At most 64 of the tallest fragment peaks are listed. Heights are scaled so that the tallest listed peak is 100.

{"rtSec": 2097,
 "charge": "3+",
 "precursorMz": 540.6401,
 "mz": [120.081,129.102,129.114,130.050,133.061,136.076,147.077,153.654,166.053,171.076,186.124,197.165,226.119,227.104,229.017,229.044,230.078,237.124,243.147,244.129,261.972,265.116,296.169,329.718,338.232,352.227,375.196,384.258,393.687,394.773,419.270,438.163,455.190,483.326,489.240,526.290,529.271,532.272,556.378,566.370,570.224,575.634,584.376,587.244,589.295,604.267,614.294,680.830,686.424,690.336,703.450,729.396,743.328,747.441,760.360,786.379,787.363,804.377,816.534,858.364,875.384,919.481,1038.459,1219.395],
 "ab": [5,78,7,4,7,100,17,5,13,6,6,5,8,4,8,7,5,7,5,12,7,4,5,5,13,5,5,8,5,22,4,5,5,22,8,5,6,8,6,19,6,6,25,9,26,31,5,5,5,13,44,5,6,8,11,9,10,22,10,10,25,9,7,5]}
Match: KKILGYINTGKQEGA (confident)
Modifications: none; Elemental formula: C72H122N20O22; Theoretical neutral mass: 1618.9043 Da; Precursor mass error: -3.6 ppm; From protein: Aldehyde dehydrogenase, mitochondrial (ALDH2, P05091); Position in protein: 368-382; Species: Homo sapiens; Precursor neutral mass: 1618.898 Da; Residues whose order the peaks leave open: I3-Y6, K11-E13, G14-A15
Ion assignments: 129.10 (b2^2); 136.08 (Y immonium); 147.08 (y2); 186.12 (int. GK); 352.23 (b6^2); 393.69 (y8-18^2); 532.27 (y5); 589.30 (y6); 686.42 (b6-17); 690.34 (y7); 703.45 (b6); 786.38 (y8-18); 787.36 (y8-17); 804.38 (y8); 816.53 (b7)

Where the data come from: Taxon: Homo sapiens. Peptides were generated by digestion with Lys-N. How were the spectra acquired? On Orbitrap Eclipse, using HCD.